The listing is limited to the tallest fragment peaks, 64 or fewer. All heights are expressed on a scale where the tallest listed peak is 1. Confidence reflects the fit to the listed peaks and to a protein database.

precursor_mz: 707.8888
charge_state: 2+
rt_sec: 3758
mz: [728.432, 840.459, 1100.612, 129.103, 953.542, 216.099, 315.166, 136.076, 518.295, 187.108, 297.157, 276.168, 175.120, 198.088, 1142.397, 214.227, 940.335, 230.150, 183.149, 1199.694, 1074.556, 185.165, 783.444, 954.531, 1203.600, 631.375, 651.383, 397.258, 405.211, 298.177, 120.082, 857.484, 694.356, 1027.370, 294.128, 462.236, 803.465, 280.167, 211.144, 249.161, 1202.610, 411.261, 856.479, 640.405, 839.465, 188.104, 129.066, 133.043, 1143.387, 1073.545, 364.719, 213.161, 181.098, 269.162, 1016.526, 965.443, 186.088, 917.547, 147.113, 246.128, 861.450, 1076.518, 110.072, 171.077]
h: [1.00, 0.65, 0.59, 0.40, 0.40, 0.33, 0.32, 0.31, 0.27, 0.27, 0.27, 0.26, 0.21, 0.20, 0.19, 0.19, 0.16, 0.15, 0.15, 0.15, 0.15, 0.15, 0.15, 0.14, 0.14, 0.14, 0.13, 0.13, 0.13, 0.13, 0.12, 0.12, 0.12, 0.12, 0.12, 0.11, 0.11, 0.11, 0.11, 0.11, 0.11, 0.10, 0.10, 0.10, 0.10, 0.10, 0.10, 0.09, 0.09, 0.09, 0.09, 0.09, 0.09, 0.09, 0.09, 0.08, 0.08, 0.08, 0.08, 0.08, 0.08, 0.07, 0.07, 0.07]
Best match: NTVFLGGLTDHLK, 0.99
Mods: none
Elemental formula: C64H103N17O19
Mass error: +1.0 ppm
Intensity explained: 37%
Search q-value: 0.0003
Organism: Danio rerio
Specificity: one end was not made by the enzyme
Order not fixed by the main ion series: N1-T2, G7-D10, H11-L12
Matched peaks:
* 110.07 = imm. H
* 120.08 = imm. F
* 129.10 = y1-H2O
* 147.11 = y1
* 188.10 = a2
* 198.09 = b2-H2O
* 216.10 = b2
* 297.16 = b3-H2O
* 315.17 = b3
* 397.26 = y3
* 462.24 = b4
* 783.44 = y7
* 840.46 = y8
* 953.54 = y9
* 1100.61 = y10
* 1199.69 = y11

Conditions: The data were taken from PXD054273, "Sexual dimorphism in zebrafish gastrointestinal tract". The material is from Danio rerio. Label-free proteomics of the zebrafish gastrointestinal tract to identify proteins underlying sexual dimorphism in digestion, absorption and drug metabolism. Conditions of this sample: material: gastrointestinal tract. Digestion enzyme: trypsin. Spectra were recorded on Q Exactive HF using HCD fragmentation.